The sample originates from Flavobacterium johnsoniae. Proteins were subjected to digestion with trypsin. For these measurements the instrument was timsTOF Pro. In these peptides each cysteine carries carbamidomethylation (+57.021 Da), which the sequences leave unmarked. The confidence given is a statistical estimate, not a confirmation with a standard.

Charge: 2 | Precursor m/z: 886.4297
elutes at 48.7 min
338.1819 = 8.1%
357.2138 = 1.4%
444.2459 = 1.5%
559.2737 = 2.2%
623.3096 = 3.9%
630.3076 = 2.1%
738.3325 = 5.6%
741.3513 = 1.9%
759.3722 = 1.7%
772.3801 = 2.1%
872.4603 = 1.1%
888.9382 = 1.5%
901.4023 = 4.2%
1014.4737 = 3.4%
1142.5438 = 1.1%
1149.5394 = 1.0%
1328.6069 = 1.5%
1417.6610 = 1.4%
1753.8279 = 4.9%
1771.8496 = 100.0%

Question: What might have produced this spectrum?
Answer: {"LDKSDAQIYDGLDYR": "firm"}

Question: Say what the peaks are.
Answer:
y2 338.1819
y5 623.3096
y6 738.3325
y7 901.4023
y8 1014.4737
y9 1142.5438
y11 1328.6069
y13 2+ 772.3801
b3 357.2138
b4 444.2459
b5 559.2737
b6 630.3076
b10 1149.5394
b7-NH3 741.3513
b13-NH3 1417.6610
precursor 1771.8496

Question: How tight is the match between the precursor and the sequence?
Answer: We calculate m/z 886.4285, so the error is +1.4 ppm.

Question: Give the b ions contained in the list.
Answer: b3, b4, b5, b6 and b10.

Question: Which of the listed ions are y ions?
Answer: y2, y5, y6, y7, y8, y9, y11 and y13.

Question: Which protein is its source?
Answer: S9 family peptidase (BKM63_04385, A0A1J7CCD4), residues 115 to 129.